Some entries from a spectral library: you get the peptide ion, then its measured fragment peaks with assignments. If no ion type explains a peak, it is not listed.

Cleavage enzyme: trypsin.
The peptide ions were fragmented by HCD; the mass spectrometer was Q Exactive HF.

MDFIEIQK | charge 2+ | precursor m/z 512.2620
101.07(8.8) "immonium Q"
104.05(91.2) "immonium M"
120.08(98.5) "immonium F"
129.10(45.5) "y1-H2O"
130.09(9.6) "y1-NH3"
147.11(14.9) "y1"
219.08(42.8) "a2"
242.15(36.1) "internal IQ"
247.07(100.0) "b2"
257.16(9.6) "y2-H2O"
258.14(41.8) "y2-NH3"
275.17(41.6) "y2"
388.25(42.4) "y3"
390.20(15.1) "internal FIE"
394.14(33.5) "b3"
499.29(8.8) "y4-H2O"
505.23(20.7) "internal DFIE"
517.30(72.4) "y4"
630.38(74.2) "y5"
777.45(74.4) "y6"
892.48(88.2) "y7"
Estimated confidence: very high, 99%

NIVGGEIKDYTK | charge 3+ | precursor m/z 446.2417
115.05(2.5) "internal GG"
129.10(28.2) "y1-H2O"
130.09(10.3) "y1-NH3"
136.08(18.8) "immonium Y"
147.11(20.4) "y1"
157.10(4.6) "internal VG"
200.14(100.0) "a2"
214.12(2.6) "internal VGG"
228.13(16.6) "b2"
244.09(10.8) "internal GGE"
248.16(7.7) "y2"
319.16(4.5) "y5-NH3 2+"
343.16(8.4) "internal VGGE"
357.17(2.7) "internal GGEI"
384.21(4.2) "y6 2+"
411.22(11.5) "y3"
477.25(10.9) "y8 2+"
496.75(2.4) "y9-H2O 2+"
505.76(69.2) "y9 2+"
526.25(13.7) "y4"
555.29(40.8) "y10 2+"
654.34(18.3) "y5"
767.43(9.4) "y6"
953.49(3.3) "y8"
1010.51(12.0) "y9"
Estimated confidence: very high, 99%

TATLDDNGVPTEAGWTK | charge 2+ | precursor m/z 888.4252
129.10(10.1) "y1-H2O"
145.10(32.8) "a2"
147.11(37.2) "y1"
173.09(56.0) "b2"
187.14(32.6) "internal TL-CO"
215.14(20.3) "internal TL"
229.12(9.9) "internal LD"
248.16(20.2) "y2"
256.13(64.3) "b3-H2O"
274.14(100.0) "b3"
330.17(32.7) "internal TLD"
369.21(51.7) "b4-H2O"
387.23(11.4) "b4"
434.24(14.4) "y3"
445.19(17.6) "internal TLDD"
484.24(15.2) "b5-H2O"
491.26(69.5) "y4"
502.25(19.9) "b5"
562.30(49.4) "y5"
691.34(13.5) "y6"
714.30(12.5) "b7-NH3"
770.33(16.1) "b8-H2O"
869.40(37.0) "b9-H2O"
988.52(39.9) "y9"
1045.54(92.8) "y10"
1159.58(45.7) "y11"
1274.60(71.4) "y12"
1389.63(71.0) "y13"
1502.70(13.7) "y14"
Estimated confidence: very high, 99%

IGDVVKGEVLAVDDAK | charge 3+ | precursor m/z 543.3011
129.10(59.3) "y1-H2O"
130.09(3.9) "y1-NH3"
143.12(15.5) "a2"
147.11(13.5) "y1"
157.13(3.4) "internal LA-CO"
171.11(30.7) "b2"
185.13(5.8) "internal LA"
187.11(5.4) "internal DV-CO"
200.14(3.2) "y2-H2O"
215.10(13.1) "internal DV"
218.15(60.4) "y2"
228.17(16.0) "internal VK"
272.12(46.3) "internal GDV"
286.14(29.3) "b3"
315.17(3.6) "y3-H2O"
330.13(2.9) "internal VDD"
333.18(22.8) "y3"
357.21(11.3) "a4"
371.19(17.4) "internal GDVV"
385.21(6.6) "b4"
399.23(4.5) "internal GEVL"
401.17(5.2) "internal AVDD"
414.23(14.3) "internal VKGE"
448.20(37.4) "y4"
484.28(13.0) "b5"
547.27(59.7) "y5"
572.82(26.0) "y11 2+"
618.31(100.0) "y6"
622.34(4.8) "y12 2+"
671.88(6.3) "y13 2+"
729.40(15.6) "y14 2+"
731.39(43.6) "y7"
757.91(61.7) "y15 2+"
798.43(28.3) "b8"
830.46(7.1) "y8"
897.50(51.2) "b9"
1016.53(46.7) "y10"
1144.62(23.0) "y11"
Estimated confidence: very high, 99%